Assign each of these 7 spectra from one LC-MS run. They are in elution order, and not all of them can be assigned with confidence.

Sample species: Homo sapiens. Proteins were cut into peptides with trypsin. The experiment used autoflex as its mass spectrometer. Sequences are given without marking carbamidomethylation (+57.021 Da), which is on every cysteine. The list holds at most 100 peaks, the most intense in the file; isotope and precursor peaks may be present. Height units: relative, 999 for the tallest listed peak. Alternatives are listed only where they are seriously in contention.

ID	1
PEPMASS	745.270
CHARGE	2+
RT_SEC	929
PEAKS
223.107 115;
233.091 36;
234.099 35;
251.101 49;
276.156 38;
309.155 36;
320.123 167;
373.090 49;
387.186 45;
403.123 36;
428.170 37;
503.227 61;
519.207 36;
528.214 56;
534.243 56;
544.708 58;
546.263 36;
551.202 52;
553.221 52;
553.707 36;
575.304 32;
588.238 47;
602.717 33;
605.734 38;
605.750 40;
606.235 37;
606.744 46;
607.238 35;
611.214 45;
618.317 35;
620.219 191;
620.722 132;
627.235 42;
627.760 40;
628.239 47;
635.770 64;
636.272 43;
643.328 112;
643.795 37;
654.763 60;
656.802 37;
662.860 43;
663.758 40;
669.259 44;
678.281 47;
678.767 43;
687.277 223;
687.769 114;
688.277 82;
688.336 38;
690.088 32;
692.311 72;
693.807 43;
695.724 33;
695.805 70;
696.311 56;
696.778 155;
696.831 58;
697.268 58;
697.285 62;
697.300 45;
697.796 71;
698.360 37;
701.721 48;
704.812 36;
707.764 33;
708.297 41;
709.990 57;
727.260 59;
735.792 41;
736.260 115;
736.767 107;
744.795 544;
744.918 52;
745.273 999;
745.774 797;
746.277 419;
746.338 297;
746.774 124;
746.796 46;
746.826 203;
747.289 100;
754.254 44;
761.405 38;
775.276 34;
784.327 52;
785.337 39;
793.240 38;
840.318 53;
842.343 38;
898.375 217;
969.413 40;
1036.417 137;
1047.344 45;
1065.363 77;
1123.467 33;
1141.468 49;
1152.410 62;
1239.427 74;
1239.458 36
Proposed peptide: YSSSS[+79.9663]GGSYEEEK - 0.90; else YSSS[+79.9663]SGGSYEEEK - 0.05
Localization is not certain.
Source protein: Protein furry homolog-like (FRYL, O94915) | Neutral mass: 1488.525 Da
Annotated peaks under the best match: 276.156 (y2), 534.243 (y4), 697.300 (y5), 784.327 (y6), 898.375 (y8), 1065.363 (y9), 1152.410 (y10), 1239.427 (y11), 620.219 (y11++), 251.101 (b2), 793.240 (b8), 387.186 (y3-H2O), 1047.344 (y9-H2O), 1141.468 (y11-H3PO4), 611.214 (y11-H2O++), 233.091 (b2-H2O), 320.123 (b3-H2O), 551.202 (b6-H3PO4), 223.107 (a2), 736.260 (p-H2O++), 745.273 (p++), 620.722 (y11++ isotope), 736.767 (p-H2O++ isotope), 745.774 (p++ isotope), 746.277 (p++ 2nd isotope), 746.774 (p++ 3rd isotope), 785.337 (y6 isotope)

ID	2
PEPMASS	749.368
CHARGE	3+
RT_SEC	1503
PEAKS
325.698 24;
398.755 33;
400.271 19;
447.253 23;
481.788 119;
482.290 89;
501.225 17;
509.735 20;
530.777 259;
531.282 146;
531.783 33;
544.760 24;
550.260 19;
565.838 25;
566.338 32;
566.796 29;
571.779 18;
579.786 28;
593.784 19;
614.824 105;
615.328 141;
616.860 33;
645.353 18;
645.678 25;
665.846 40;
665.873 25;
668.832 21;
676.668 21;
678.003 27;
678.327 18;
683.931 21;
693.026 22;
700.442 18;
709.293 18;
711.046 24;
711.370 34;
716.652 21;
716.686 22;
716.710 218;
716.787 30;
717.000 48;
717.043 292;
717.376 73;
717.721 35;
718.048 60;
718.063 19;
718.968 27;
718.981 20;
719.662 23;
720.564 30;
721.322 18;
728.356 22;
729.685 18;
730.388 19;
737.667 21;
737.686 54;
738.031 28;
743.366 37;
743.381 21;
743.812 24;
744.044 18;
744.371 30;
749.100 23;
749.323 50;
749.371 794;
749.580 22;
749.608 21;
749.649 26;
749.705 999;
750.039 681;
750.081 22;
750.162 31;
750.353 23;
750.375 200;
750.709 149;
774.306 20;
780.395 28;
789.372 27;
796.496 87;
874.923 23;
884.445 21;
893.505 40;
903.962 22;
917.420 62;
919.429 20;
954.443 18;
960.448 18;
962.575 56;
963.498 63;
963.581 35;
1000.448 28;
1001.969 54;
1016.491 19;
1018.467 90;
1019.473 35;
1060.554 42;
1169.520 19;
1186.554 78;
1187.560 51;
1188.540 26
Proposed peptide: VDKETNTETPAPS[+79.9663]PTVVRPK - 0.99
Source protein: Protein KIBRA (WWC1, Q8IX03) | Neutral mass: 2245.082 Da
Annotated peaks: 400.271 (y3), 796.496 (y7), 398.755 (y7++), 963.498 (y8), 1060.554 (y9), 530.777 (y9++), 614.824 (y11++), 780.395 (y14++), 1016.491 (y18++), 678.003 (y18+++), 917.420 (b8), 1018.467 (b9), 509.735 (b9++), 1186.554 (b11), 593.784 (b11++), 1001.969 (b18++), 962.575 (y9-H3PO4), 481.788 (y9-H3PO4++), 565.838 (y11-H3PO4++), 1000.448 (b9-H2O), 501.225 (b9-NH3++), 1169.520 (b11-NH3), 716.787 (b13-H2O++), 874.923 (b17-H3PO4++), 716.710 (p-H3PO4+++), 743.366 (p-H2O+++), 749.371 (p+++), 482.290 (y9-H3PO4++ isotope), 531.282 (y9++ isotope), 531.783 (y9++ 2nd isotope), 566.338 (y11-H3PO4++ isotope), 615.328 (y11++ isotope), 717.043 (p-H3PO4+++ isotope), 717.376 (p-H3PO4+++ 2nd isotope), 963.581 (y9-H3PO4 isotope), 1019.473 (b9 isotope), 1187.560 (b11 isotope)

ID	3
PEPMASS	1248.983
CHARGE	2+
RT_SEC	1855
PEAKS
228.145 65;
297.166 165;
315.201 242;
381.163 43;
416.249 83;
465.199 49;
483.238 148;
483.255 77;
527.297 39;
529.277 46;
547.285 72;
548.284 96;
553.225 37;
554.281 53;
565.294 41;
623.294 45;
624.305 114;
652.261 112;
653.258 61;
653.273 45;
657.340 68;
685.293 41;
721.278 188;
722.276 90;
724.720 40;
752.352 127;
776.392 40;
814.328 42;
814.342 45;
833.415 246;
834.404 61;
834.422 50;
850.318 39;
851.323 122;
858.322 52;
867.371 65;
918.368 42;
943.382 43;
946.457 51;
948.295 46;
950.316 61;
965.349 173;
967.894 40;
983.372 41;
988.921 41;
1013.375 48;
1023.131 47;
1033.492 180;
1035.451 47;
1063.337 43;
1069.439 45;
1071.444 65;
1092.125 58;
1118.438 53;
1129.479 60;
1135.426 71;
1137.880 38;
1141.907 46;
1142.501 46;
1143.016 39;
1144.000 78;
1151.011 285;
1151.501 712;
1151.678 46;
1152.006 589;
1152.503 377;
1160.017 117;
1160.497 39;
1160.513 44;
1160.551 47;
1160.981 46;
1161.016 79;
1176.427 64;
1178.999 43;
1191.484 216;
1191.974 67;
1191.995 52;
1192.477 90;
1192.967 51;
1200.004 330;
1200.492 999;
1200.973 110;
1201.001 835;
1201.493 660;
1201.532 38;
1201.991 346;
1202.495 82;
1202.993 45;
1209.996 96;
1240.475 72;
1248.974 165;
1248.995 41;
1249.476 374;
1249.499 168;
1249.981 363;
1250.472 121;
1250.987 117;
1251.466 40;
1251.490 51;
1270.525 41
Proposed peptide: RAS[+79.9663]WAS[+79.9663]ENGETDAEGTQMTPAK - 0.98
Source protein: General transcription factor 3C polypeptide 1 (GTF3C1, Q12789) | Neutral mass: 2495.951 Da
Annotated peaks: 315.201 (y3), 416.249 (y4), 547.285 (y5), 776.392 (y7), 833.415 (y8), 1033.492 (y10), 1135.426 (y20++), 228.145 (b2), 652.261 (b5), 948.295 (b7), 529.277 (y5-H2O), 657.340 (y6-H2O), 297.166 (b3-H3PO4), 483.238 (b4-H3PO4), 554.281 (b5-H3PO4), 721.278 (b6-H3PO4), 850.318 (b7-H3PO4), 1200.004 (p-H3PO4++), 1240.475 (p-NH3++), 653.258 (b5 isotope), 722.276 (b6-H3PO4 isotope), 834.422 (y8 isotope)

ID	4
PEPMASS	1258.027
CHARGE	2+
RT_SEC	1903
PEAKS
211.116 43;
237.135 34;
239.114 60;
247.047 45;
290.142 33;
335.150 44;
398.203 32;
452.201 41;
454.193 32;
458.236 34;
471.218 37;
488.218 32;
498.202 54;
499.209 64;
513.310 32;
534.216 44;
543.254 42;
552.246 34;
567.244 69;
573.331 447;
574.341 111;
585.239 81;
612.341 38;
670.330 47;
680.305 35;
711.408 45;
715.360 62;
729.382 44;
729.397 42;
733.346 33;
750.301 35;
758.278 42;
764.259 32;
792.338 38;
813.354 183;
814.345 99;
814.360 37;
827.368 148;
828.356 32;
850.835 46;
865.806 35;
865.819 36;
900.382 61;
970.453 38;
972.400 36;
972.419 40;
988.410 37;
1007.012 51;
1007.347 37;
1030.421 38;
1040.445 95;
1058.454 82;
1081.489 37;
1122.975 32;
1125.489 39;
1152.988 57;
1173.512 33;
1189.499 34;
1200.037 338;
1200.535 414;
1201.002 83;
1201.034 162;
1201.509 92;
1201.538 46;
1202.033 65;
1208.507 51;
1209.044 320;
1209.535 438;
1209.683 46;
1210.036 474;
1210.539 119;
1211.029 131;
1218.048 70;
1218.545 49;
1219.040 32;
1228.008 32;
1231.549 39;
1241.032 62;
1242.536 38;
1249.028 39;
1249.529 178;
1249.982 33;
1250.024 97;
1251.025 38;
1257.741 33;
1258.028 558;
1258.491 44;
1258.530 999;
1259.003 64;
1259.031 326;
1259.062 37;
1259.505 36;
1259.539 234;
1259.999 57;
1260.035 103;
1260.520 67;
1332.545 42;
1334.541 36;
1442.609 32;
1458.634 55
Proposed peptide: HTGMASIDSSAPETTSDSS[+79.9663]PTLSR - 0.80; else HTGMASIDSSAPETTSDS[+79.9663]SPTLSR - 0.10
Localization is not certain.
Source protein: Zinc finger SWIM domain-containing protein 8 (ZSWIM8, A7E2V4) | Neutral mass: 2514.039 Da
Annotated peaks under the best match: 573.331 (y5), 827.368 (y7), 1189.499 (y23++), 239.114 (b2), 498.202 (b5), 585.239 (b6), 813.354 (b8), 900.382 (b9), 1058.454 (b11), 729.382 (y7-H3PO4), 567.244 (b6-H2O), 680.305 (b7-H2O), 1040.445 (b11-H2O), 211.116 (a2), 1209.044 (p-H3PO4++), 1249.028 (p-H2O++), 1249.529 (p-NH3++), 1258.028 (p++), 814.360 (b8 isotope), 1250.024 (p-NH3++ isotope), 1258.530 (p++ isotope), 1259.031 (p++ 2nd isotope), 1259.539 (p++ 3rd isotope)

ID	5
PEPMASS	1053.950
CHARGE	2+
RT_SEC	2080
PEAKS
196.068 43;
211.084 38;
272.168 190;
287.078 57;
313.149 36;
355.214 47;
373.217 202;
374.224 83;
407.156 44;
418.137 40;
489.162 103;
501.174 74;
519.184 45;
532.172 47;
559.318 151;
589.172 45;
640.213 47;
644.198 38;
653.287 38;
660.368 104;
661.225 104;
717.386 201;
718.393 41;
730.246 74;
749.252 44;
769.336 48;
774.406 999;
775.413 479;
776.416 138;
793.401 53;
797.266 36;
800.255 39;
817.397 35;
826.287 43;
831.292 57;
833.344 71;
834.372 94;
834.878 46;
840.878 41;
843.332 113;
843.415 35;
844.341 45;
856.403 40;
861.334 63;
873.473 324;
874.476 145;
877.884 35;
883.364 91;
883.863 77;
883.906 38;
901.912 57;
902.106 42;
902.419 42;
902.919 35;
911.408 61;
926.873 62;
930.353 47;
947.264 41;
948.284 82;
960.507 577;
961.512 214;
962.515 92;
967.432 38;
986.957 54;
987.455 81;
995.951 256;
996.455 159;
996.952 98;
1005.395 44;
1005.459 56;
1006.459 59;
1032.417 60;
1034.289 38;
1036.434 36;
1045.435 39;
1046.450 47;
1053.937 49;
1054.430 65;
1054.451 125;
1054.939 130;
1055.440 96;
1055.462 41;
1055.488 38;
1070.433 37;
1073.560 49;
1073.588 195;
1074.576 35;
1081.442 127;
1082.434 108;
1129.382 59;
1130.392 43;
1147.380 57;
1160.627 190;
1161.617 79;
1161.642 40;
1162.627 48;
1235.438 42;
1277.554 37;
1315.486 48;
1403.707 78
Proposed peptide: TSST[+79.9663]CSNESLSVGGTSVTPR - 0.30; else TSS[+79.9663]TCSNESLSVGGTSVTPR - 0.20; else TSSTCS[+79.9663]NESLSVGGTSVTPR - 0.20; else T[+79.9663]SSTCSNESLSVGGTSVTPR - 0.15; else none of these - 0.15
Localization is not certain.
Source protein: TBC1 domain family member 4 (TBC1D4, O60343) | Neutral mass: 2105.885 Da
Annotated peaks under the best match: 272.168 (y2), 373.217 (y3), 559.318 (y5), 660.368 (y6), 717.386 (y7), 774.406 (y8), 873.473 (y9), 960.507 (y10), 1073.588 (y11), 1160.627 (y12), 1403.707 (y14), 947.264 (b8), 1147.380 (b10), 519.184 (b5-H3PO4), 1129.382 (b10-H2O), 1315.486 (b12-H2O), 1045.435 (p-NH3++), 718.393 (y7 isotope), 775.413 (y8 isotope), 776.416 (y8 2nd isotope), 874.476 (y9 isotope), 961.512 (y10 isotope), 962.515 (y10 2nd isotope), 1130.392 (b10-H2O isotope)

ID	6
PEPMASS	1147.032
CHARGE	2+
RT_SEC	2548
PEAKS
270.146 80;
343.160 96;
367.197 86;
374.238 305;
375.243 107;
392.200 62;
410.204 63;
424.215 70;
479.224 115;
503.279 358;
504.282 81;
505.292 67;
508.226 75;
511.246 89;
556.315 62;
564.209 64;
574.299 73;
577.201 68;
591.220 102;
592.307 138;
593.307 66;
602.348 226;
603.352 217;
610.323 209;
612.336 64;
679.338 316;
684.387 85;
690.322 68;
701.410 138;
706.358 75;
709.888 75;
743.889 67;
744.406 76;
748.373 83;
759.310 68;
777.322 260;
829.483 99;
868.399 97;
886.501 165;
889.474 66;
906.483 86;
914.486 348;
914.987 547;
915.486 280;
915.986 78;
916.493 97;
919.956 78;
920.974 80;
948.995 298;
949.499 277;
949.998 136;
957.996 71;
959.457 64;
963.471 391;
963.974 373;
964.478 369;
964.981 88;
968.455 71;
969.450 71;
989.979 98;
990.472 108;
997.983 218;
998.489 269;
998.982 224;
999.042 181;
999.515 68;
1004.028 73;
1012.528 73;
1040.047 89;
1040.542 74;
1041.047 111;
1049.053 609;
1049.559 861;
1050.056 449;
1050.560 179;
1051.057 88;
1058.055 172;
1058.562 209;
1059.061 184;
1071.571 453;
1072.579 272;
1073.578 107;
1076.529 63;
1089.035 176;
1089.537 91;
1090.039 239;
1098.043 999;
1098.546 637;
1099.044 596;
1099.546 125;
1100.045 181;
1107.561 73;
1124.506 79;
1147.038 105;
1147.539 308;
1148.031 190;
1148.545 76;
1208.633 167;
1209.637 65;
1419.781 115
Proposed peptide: TVS[+79.9663]PGSVS[+79.9663]PIHGQGQVVENLK - 0.90; else T[+79.9663]VSPGSVS[+79.9663]PIHGQGQVVENLK - 0.05
Localization is not certain.
Source protein: Intersectin-2 (ITSN2, Q9NZM3) | Neutral mass: 2292.049 Da
Annotated peaks under the best match: 374.238 (y3), 503.279 (y4), 602.348 (y5), 701.410 (y6), 886.501 (y8), 1071.571 (y10), 1208.633 (y11), 709.888 (y13++), 963.471 (y18++), 684.387 (y6-NH3), 744.406 (y14-H3PO4++), 914.486 (y18-H3PO4++), 997.983 (y19-H3PO4++), 270.146 (b3-H3PO4), 367.197 (b4-H3PO4), 424.215 (b5-H3PO4), 511.246 (b6-H3PO4), 591.220 (b6-H2O), 610.323 (b7-H3PO4), 777.322 (b8-H3PO4), 1124.506 (b11-H3PO4), 968.455 (b19-H3PO4++), 1098.043 (p-H3PO4++), 343.160 (int VEN), 375.243 (y3 isotope), 504.282 (y4 isotope), 914.987 (y18-H3PO4++ isotope), 915.486 (y18-H3PO4++ 2nd isotope), 915.986 (y18-H3PO4++ 3rd isotope), 963.974 (y18++ isotope), 964.478 (y18++ 2nd isotope), 964.981 (y18++ 3rd isotope), 998.489 (y19-H3PO4++ isotope), 1072.579 (y10 isotope), 1073.578 (y10 2nd isotope), 1098.546 (p-H3PO4++ isotope), 1099.044 (p-H3PO4++ 2nd isotope), 1099.546 (p-H3PO4++ 3rd isotope), 1209.637 (y11 isotope)

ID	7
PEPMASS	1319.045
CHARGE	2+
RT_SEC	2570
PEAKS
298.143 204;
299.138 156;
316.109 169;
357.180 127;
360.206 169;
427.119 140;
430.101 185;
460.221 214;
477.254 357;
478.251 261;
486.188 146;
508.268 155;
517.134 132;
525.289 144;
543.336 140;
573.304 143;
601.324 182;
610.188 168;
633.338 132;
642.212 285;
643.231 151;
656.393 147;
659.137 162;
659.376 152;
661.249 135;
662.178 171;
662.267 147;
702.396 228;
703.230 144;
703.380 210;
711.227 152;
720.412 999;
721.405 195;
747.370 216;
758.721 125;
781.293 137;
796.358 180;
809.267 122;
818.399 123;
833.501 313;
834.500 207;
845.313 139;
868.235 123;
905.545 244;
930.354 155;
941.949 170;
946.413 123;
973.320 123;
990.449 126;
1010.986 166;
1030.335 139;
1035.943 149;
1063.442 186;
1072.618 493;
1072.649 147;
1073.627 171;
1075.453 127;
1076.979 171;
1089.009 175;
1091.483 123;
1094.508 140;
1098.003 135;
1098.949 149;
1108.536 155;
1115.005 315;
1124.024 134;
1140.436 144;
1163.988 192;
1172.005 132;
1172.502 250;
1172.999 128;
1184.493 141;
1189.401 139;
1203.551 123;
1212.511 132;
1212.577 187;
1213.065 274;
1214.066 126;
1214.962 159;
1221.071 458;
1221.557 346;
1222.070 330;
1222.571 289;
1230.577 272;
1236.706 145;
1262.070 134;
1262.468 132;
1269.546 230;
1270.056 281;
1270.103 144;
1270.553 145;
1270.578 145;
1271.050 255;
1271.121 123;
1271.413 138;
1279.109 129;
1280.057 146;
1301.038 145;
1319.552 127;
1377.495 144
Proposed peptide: VPSY[+79.9663]DS[+79.9663]FDSEDYPAALPNHKPK - 0.35; else VPS[+79.9663]YDS[+79.9663]FDSEDYPAALPNHKPK - 0.25; else VPSY[+79.9663]DSFDS[+79.9663]EDYPAALPNHKPK - 0.15; else none of these - 0.25
Localization is not certain.
Neutral mass: 2636.075 Da
Annotated peaks under the best match: 720.412 (y6), 833.501 (y7), 1072.618 (y10), 642.212 (b5), 703.380 (y6-NH3), 1172.005 (y20-H3PO4++), 711.227 (b6-H3PO4), 973.320 (b8-H3PO4), 1189.401 (b10-H3PO4), 834.500 (y7 isotope), 1073.627 (y10 isotope), 1172.502 (y20-H3PO4++ isotope), 1172.999 (y20-H3PO4++ 2nd isotope)